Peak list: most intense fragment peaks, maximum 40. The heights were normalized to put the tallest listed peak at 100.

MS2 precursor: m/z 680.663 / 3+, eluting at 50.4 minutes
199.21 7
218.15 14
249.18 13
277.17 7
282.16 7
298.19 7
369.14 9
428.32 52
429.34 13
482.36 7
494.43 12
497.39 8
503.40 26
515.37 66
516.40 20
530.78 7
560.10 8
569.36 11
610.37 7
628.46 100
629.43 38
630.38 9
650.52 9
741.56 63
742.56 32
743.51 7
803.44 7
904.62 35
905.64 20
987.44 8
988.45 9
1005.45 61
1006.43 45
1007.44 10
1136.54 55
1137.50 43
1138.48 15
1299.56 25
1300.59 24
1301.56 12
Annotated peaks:
199.21,b2-17
218.15,y2
428.32,y4
429.34,y4 M+1
494.43,b9-18^2+
497.39,y5-18
503.40,b9^2+
515.37,y5
516.40,y5 M+1
569.36,b5
628.46,y6
629.43,y6 M+1
650.52,b11^2+
741.56,y7
742.56,y7 M+1
803.44,b7
904.62,y8
905.64,y8 M+1
987.44,b9-18
988.45,b9-17
1005.45,b9
1006.43,b9 M+1
1136.54,b10
1137.50,b10 M+1
1299.56,b11
1300.59,b11 M+1
Sequences that fit: {"NTDHTSFSDMYLLSPLAK": "secure, 99%"}
Chemical formula: C90H138N22O30S
Share of listed intensity explained: 87%
Backbone bonds with an ion: 9 of 17
Measured neutral mass: 2038.967 Da
Stretches of unproven order: N1-T5, S6-F7, S8-D9, P15-L16, A17-K18

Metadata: Enzymatic digestion was performed using trypsin. The spectra come from LTQ Orbitrap Elite, and fragmentation was by HCD. Fragment tolerance: 0.5 m/z.